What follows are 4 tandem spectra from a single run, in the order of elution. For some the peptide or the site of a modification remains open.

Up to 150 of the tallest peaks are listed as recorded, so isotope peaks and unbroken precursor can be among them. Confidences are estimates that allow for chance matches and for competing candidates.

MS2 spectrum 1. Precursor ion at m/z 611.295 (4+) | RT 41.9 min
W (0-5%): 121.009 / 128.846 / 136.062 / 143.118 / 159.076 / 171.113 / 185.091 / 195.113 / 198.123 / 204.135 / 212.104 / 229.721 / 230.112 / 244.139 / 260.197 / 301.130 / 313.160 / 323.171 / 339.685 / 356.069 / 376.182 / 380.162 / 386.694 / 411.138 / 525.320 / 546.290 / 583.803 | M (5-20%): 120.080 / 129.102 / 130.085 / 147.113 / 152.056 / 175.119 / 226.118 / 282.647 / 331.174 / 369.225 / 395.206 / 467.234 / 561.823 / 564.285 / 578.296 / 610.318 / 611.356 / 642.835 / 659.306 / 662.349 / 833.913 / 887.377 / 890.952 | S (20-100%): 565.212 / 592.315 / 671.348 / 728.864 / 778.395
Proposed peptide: SRS(ph)PGPPQVDGTPTMSLERPPR
Assignment confidence: good, 95%
Peak labels: internal-GT at 159.076, y1 at 175.119, internal-PP at 195.113, internal-PQ-CO at 198.123, internal-PQ at 226.118, b2 at 244.139, b6-H3PO4++ at 282.647, b3-H3PO4 at 313.160, internal-PPQ at 323.171, b7-H3PO4++ at 331.174, y3 at 369.225, b7++ at 380.162, y10+++ at 395.206, b3 at 411.138, b5-H3PO4 at 467.234, y4 at 525.320, b6-H3PO4 at 564.285, b5 at 565.212, y10-NH3++ at 583.803, y10++ at 592.315, y11++ at 642.835, internal-PTMSLE at 659.306, y12-H2O++ at 662.349, y12++ at 671.348, y13++ at 728.864, y14++ at 778.395, y15-NH3++ at 833.913, b8 at 887.377, y16++ at 890.952

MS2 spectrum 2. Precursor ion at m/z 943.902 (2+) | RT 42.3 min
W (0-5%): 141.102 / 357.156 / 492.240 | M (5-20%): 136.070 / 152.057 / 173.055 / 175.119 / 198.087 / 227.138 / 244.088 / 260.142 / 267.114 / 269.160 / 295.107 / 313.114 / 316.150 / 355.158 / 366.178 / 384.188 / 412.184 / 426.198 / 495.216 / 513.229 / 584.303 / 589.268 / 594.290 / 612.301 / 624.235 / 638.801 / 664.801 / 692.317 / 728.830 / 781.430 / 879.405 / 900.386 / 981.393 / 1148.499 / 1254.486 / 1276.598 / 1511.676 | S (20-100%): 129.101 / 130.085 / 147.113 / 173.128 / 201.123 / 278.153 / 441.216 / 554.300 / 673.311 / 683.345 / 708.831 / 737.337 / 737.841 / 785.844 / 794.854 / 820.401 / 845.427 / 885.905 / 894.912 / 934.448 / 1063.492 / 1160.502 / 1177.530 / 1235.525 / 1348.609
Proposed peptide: SLDGAS(ph)VNENHEIYMK
Assignment confidence: firm, 99%
Peak labels: y1-H2O at 129.101, y1-NH3 at 130.085, y1 at 147.113, internal-DG at 173.055, a2 at 173.128, b2 at 201.123, y2-H2O at 260.142, y2 at 278.153, b3 at 316.150, b4-H2O at 355.158, b5-H2O at 426.198, y3 at 441.216, b6-H3PO4 at 513.229, y4 at 554.300, y9++ at 589.268, b7-H3PO4 at 612.301, y10++ at 638.801, y11-H3PO4++ at 673.311, y5 at 683.345, y12-H3PO4++ at 708.831, y13-H3PO4++ at 737.337, y13-H3PO4++ M+1 at 737.841, y14-H3PO4++ at 794.854, y6 at 820.401, precursor-H3PO4++ at 894.912, y15++ at 900.386, y7 at 934.448, y8 at 1063.492, y9-NH3 at 1160.502, y9 at 1177.530, b12-H3PO4 at 1235.525, y10 at 1276.598, b13-H3PO4 at 1348.609, b14-H3PO4 at 1511.676

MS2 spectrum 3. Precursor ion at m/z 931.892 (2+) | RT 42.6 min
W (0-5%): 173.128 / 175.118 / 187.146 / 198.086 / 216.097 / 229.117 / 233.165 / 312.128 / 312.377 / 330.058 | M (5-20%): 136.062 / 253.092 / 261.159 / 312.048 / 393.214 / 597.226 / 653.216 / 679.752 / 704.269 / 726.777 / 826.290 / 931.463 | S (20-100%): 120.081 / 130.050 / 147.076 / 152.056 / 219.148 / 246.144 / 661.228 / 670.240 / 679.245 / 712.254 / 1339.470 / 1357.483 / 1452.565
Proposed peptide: no confident match

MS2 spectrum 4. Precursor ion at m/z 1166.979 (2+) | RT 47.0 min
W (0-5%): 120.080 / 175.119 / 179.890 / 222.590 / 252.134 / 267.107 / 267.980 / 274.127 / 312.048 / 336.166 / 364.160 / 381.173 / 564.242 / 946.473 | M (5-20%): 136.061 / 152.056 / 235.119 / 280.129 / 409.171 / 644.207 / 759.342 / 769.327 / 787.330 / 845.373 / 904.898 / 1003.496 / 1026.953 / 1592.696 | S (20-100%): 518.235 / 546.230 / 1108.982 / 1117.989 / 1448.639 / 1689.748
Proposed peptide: (ac)-AS(ph)PEHPGSPGC(cam)MGPITQC(cam)TAR
Assignment confidence: good, 90%
Peak labels: y1 at 175.119, internal-HP at 235.119, internal-EH at 267.107, b3-H3PO4 at 280.129, internal-PEH at 364.160, b4-H3PO4 at 409.171, internal-PEHPG at 518.235, b5-H3PO4 at 546.230, b5 at 644.207, y14-H2O++ at 759.342, b8-H3PO4 at 787.330, y16++ at 845.373, y17-H2O++ at 904.898, y8 at 946.473, y9 at 1003.496, y19++ at 1026.953, precursor-H3PO4++ at 1117.989, y13 at 1448.639, y15 at 1592.696, y16 at 1689.748

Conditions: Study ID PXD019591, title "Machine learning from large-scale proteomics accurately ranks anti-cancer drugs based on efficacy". Sample: Homo sapiens. Sample conditions: material: cancer cell line. Enzymatic digestion was performed using trypsin. Run on Q Exactive Plus.